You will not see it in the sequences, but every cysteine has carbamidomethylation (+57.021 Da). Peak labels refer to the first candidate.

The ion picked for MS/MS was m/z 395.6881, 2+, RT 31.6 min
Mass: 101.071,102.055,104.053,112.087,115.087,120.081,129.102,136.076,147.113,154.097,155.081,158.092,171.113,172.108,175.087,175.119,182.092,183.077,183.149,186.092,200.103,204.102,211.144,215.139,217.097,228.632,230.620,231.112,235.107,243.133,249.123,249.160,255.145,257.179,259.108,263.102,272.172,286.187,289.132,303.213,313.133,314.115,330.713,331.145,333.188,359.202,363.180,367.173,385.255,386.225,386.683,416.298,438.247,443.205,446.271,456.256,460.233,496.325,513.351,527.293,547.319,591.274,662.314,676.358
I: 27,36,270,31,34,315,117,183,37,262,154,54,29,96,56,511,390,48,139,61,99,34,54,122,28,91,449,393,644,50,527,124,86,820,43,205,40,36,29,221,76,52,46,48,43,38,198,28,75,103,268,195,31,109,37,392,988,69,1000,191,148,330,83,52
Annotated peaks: [(101.071, "a(1)"), (104.053, "imm. M"), (112.087, "imm. R-NH3"), (158.092, "y(1)-NH3"), (172.108, "a(2)"), (175.119, "y(1)"), (182.092, "b(2)-H2O"), (183.077, "b(2)-NH3"), (200.103, "b(2)"), (230.620, "y(4)(2+)"), (289.132, "y(2)-NH3"), (313.133, "b(3)-H2O"), (314.115, "b(3)-NH3"), (331.145, "b(3)"), (363.180, "y(3)"), (386.683, "p-H2O(2+)"), (443.205, "y(4)-NH3"), (460.233, "y(4)"), (591.274, "y(5)"), (662.314, "y(6)")]
What it could be:
* QAMPGMR (confidence 99%)
Elemental formula: C31H55N11O9S2 | Precursor mass error: -1.2 ppm | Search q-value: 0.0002 | Protein match: DNA (cytosine-5)-methyltransferase 3B (Dnmt3b, O88509) | Residues: 260-266 | Species: Mus musculus | Order not shown by the fragments: G5-M6

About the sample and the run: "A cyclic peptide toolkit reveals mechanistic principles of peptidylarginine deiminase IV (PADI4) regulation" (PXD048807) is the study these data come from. This sample is of Mus musculus origin. Sample details: strain: E14 mouse embryonic stem cells; material: cell lysate; genotype: stable expression of human PADI4; extract: cyclic peptide pull-down. Peptides were generated by digestion with trypsin. Fragmentation by HCD; spectra measured on Q Exactive.